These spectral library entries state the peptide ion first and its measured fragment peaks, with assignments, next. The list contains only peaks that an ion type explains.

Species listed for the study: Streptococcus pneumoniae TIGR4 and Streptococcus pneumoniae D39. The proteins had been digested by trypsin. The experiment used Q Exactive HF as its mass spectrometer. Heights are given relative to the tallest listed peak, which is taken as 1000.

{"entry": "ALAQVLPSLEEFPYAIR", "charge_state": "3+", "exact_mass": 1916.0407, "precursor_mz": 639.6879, "peakList": {"157.134": [200, "a2"],"175.119": [142, "y1"],"200.103": [168, "internal AQ"],"233.128": [126, "internal PY-CO"],"261.122": [97, "internal PY"],"271.177": [54, "y2-NH3"],"280.165": [85, "internal LPS-H2O"],"298.172": [67, "internal LPS"],"299.171": [129, "internal AQV"],"310.181": [121, "y5^2"],"332.160": [126, "internal PYA"],"342.214": [62, "y3-NH3"],"359.239": [151, "y3"],"384.221": [71, "b4"],"427.220": [101, "internal PSLE"],"483.290": [133, "b5"],"522.302": [251, "y4"],"596.367": [103, "b6"],"602.323": [94, "y5-NH3"],"619.354": [1000, "y5"],"766.425": [345, "y6"],"895.468": [189, "y7"],"1024.501": [135, "y8"],"1321.663": [58, "y11"]}}
Posterior probability: 99%

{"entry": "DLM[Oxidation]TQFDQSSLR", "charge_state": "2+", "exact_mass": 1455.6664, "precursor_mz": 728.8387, "peakList": {"175.119": [441, "y1"],"201.124": [690, "a2"],"229.117": [430, "b2"],"376.153": [354, "b3"],"462.269": [329, "y4"],"590.326": [811, "y5"],"705.350": [668, "y6"],"852.418": [1000, "y7"],"980.478": [459, "y8"],"1081.521": [743, "y9"]}}
Posterior probability: 99%